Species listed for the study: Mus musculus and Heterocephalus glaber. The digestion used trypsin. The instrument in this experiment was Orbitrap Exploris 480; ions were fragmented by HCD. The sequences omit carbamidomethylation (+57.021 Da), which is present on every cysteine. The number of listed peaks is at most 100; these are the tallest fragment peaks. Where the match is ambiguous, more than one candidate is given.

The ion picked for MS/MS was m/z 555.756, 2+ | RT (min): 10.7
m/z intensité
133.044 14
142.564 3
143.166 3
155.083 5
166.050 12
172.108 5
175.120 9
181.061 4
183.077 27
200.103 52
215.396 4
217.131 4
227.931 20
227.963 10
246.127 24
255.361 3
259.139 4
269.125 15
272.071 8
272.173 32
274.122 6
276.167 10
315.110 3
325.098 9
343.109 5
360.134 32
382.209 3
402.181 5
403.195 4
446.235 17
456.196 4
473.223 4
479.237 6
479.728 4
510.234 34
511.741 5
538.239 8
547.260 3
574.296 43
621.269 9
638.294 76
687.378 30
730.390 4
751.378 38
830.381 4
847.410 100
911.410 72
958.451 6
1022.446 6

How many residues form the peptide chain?
It has 9 residues.

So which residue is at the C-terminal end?
Arginine [R].

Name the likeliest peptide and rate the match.
AQCIQSM(ox)TR (prob. 99%)

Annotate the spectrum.
847.410: y7-CH4SO+, 638.294: y5+, 911.410: y7+, 200.103: b2+, 574.296: y5-CH4SO+, 751.378: y6+, 510.234: y4+, 360.134: b3+, 687.378: y6-CH4SO+, 183.077: b2-NH3+, 246.127: internal CI-CO, 446.235: y4-CH4SO+, 133.044: imm. C(cam), 276.167: y2+, 621.269: y5-NH3+, 175.120: y1+, 274.122: internal CI, 1022.446: y8-NH3+, 172.108: a2+, 343.109: b3-NH3+, 402.181: internal QCI, 259.139: y2-NH3+, 456.196: b4-NH3+, 473.223: b4+

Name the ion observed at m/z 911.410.
m/z 911.410 = y7+; the last 7 residues (CIQSMTR), charge 1+.

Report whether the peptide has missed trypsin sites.
There are none.

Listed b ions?
b2, b3 and b4.

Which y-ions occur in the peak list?
y1, y2, y4, y5, y6 and y7.